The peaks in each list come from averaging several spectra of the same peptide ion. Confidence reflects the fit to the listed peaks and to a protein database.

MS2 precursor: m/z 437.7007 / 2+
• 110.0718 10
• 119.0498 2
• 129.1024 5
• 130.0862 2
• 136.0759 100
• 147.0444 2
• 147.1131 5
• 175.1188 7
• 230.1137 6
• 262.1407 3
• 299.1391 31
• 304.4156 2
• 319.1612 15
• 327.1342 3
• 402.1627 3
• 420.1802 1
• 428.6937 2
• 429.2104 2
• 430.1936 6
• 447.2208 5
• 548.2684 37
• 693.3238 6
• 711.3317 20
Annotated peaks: y1 = 147.1131; y2 = 262.1407; y3 = 319.1612; y4 = 447.2208; y5 = 548.2684; y6 = 711.3317; b2 = 327.1342; y1-H2O = 129.1024; y1-NH3 = 130.0862; y4-H2O = 429.2104; y4-NH3 = 430.1936; y6-H2O = 693.3238; a2 = 299.1391; parent-H2O++ = 428.6937; internal TQ = 230.1137; internal TQGD = 402.1627; Y immonium = 136.0759
Possible identities:
#1 YYTQGDK - 0.99
Modifications: none; Intensity explained: 91%; Bond coverage: 6 of 6; Residues the ladder does not order: none

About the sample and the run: The sample is from Escherichia coli. Peptide fragmentation: HCD.